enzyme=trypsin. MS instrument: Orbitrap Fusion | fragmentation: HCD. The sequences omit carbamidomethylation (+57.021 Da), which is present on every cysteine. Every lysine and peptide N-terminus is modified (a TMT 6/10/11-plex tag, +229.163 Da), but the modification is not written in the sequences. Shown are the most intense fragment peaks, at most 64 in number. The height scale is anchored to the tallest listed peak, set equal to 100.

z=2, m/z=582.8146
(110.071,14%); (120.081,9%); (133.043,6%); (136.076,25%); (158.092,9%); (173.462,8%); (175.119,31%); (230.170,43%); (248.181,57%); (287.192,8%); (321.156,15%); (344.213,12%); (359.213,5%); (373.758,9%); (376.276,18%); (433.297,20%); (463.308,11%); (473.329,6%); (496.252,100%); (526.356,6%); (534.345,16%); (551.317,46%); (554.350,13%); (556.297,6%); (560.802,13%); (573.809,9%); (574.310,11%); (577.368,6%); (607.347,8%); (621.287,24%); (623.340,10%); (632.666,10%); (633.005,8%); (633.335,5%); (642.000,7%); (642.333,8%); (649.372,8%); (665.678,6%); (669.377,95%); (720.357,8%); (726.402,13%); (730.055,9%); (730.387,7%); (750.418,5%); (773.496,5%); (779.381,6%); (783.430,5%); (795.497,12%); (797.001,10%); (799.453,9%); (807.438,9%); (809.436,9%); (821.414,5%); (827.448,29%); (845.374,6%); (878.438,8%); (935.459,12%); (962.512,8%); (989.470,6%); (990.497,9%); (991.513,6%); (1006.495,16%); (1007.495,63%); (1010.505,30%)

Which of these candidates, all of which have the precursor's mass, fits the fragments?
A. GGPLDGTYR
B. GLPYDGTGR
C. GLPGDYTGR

Choose A, GGPLDGTYR. Ion types: b and y; matched: 10 for A, 4 for B and 7 for C.

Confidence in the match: 0.99
Assigned peaks: 175.119 is y1; 496.252 is y4; 821.414 is y7; 878.438 is y8; 287.192 is b1; 344.213 is b2; 554.350 is b4; 669.377 is b5; 726.402 is b6; 827.448 is b7; 158.092 is y1-NH3; 321.156 is y2-NH3; 809.436 is b7-H2O; 526.356 is a4; 799.453 is a7; 573.809 is precursor-H2O^2; 136.076 is immonium Y; 230.170 is tag ion; 574.310 is precursor-H2O^2 isotope